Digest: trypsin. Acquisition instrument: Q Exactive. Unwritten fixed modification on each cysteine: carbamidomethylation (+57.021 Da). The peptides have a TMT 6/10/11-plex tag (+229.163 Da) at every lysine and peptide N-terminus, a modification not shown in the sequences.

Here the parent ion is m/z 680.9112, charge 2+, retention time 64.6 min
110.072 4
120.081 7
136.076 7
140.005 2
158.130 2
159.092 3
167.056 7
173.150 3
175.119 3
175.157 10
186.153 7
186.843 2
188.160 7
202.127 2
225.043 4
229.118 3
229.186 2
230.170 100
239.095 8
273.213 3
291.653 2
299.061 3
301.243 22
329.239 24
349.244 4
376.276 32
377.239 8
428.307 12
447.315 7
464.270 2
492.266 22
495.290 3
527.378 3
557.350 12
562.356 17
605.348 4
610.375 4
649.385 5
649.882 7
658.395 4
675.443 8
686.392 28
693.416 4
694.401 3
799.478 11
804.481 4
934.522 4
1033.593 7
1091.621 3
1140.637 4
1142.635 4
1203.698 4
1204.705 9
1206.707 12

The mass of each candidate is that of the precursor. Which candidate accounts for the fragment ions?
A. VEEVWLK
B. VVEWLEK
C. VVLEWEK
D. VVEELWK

D = VVEELWK. A count of matched b and y ions gives 4 for A, 5 for B, 3 for C and 9 for D.

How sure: secure
Assignments: 159.092: immonium W | 230.170: tag ion | 301.243: a1 | 329.239: b1 | 376.276: y1 | 428.307: b2 | 557.350: b3 | 562.356: y2 | 658.395: a4 | 675.443: y3 | 686.392: b4 | 799.478: b5 | 804.481: y4